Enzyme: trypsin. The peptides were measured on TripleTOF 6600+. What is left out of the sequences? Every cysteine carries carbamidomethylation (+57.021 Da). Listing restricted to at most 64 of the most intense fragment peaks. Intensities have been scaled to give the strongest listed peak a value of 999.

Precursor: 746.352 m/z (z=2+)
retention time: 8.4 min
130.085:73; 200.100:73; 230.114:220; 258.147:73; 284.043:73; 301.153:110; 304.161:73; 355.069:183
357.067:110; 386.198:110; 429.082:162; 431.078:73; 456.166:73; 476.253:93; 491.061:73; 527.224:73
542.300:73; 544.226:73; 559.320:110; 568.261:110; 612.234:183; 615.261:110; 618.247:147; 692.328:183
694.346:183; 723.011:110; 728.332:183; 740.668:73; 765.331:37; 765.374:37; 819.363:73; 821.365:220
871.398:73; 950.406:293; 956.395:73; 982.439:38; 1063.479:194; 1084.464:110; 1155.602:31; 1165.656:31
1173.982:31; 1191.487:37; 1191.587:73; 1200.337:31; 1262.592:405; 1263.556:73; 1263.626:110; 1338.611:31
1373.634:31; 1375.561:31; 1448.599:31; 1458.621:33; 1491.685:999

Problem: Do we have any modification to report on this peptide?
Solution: None.

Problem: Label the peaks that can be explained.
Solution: 304.16 (y2) | 476.25 (y4) | 692.33 (y6) | 821.37 (y7) | 950.41 (y8) | 1063.48 (y9) | 1262.59 (y11) | 230.11 (b2) | 301.15 (b3) | 542.30 (b5) | 1373.63 (y12-NH3)

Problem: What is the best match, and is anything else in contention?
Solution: TQAQLEEESATER (0.99)

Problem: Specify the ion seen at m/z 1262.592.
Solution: The m/z 1262.592 peak is y11, meaning the last 11 residues (AQLEEESATER), charge 1+.

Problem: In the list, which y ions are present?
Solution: y2, y4, y6, y7, y8, y9 and y11.

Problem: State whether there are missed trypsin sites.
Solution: None present.